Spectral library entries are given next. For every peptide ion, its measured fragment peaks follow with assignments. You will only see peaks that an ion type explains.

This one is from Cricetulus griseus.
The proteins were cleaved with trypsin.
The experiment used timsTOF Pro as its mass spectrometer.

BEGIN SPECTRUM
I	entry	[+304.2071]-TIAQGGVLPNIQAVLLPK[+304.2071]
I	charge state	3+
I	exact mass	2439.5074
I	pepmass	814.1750
        MZ     height        ion
   212.103         27 internal PN
   325.187         10 internal LPN
   406.263          5         b1
   451.318         11         y1
   453.246         16 internal PNIQ
   519.347          8         b2
   524.283         14 internal PNIQA
   548.372        100         y2
   590.381         13         b3
   623.350          7 internal PNIQAV
   661.456         26         y3
   718.440         18         b4
   774.536         16         y4
   775.462          7         b5
   832.482         44         b6
   873.607          9         y5
   903.558         13         a7
   931.549         70         b7
   944.641          7         y6
  1016.640          5         a8
  1044.637         93         b8
  1550.884          6    b13-NH3
  1567.906         21        b13
END SPECTRUM
Match confidence: very high

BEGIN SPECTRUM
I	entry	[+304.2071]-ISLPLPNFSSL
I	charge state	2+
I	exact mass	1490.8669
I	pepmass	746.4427
        MZ     height        ion
   120.082         30      imm F
   212.103         36 internal PN
   219.135          4         y2
   359.171         11 internal PNF
   390.305          7         a1
   418.299         15         b1
   446.202          6 internal PNFS
   487.319          5     b2-H2O
   505.329         27         b2
   590.417         13         a3
   600.402         12     b3-H2O
   618.414         89         b3
   664.328         12         y6
   715.465         22         b4
   800.555         24         a5
   828.551        100         b5
  1039.647          8         b7
  1186.718          5         b8
END SPECTRUM
Match confidence: very high